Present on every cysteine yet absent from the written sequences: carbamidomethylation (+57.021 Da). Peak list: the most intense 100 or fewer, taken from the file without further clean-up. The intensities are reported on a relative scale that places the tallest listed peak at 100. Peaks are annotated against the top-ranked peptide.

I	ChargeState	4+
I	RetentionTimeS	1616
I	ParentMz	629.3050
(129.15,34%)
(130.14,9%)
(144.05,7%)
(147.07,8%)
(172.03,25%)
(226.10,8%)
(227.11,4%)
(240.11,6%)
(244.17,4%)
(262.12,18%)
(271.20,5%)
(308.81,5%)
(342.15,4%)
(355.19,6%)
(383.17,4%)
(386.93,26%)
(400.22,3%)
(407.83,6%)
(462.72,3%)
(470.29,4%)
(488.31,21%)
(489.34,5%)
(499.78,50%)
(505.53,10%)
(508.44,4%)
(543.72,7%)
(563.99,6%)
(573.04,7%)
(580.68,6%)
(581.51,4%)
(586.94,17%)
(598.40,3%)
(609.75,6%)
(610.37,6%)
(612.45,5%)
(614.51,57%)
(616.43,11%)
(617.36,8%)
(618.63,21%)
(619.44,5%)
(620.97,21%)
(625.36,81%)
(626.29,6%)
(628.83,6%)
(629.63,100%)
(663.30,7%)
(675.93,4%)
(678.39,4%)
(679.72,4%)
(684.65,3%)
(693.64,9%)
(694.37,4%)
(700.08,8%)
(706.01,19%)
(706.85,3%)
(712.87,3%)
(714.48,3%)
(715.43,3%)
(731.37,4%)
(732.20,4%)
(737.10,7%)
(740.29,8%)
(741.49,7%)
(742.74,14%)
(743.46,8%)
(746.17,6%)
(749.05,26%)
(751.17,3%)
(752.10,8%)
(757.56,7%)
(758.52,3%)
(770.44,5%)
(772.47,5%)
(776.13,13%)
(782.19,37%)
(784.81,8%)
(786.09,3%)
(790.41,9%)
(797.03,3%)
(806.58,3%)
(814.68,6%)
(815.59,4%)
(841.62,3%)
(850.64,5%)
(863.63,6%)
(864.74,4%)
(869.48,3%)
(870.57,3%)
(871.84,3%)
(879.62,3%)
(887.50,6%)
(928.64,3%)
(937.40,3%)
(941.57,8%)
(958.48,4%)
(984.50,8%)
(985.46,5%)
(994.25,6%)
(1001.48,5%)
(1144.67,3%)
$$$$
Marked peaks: 147.07 y1 | 262.12 y2 | 488.31 y4 | 616.43 y5 | 772.47 y7 | 386.93 y7^2+ | 887.50 y8 | 1144.67 y10 | 573.04 y10^2+ | 693.64 y12^2+ | 757.56 y13^2+ | 505.53 y13^3+ | 586.94 y15^3+ | 663.30 y17^3+ | 706.01 y18^3+ | 782.19 y20^3+ | 172.03 b1 | 271.20 b2 | 400.22 b3 | 1001.48 b8 | 871.84 b14^2+ | 790.41 b20^3+ | 129.15 y1-H2O | 383.17 b3-NH3 | 740.29 b6-NH3 | 144.05 a1 | 749.05 y19^3+ or y13-NH3^2+ | 489.34 y4 isotope
First choice: (carb)-QVEKNDEDQKIEQDGVKPEDK 0.90
Elemental formula: C103H168N30O43; Precursor mass error: +1.1 ppm; Protein match: Neuromodulin (Gap43, P06837); Protein positions: 10-30; Species: Mus musculus; Measured neutral mass: 2513.191 Da; Order not shown by the fragments: N5-D6, E7-D8, K10-I11, E12-Q13, G15-V16, P18-E19

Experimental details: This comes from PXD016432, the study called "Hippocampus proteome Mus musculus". Organism of origin: Mus musculus. The protease used was trypsin. Mass spectrometer Orbitrap Fusion ETD, fragmentation HCD. Fragments were measured at unit resolution, so match them within 0.5 m/z.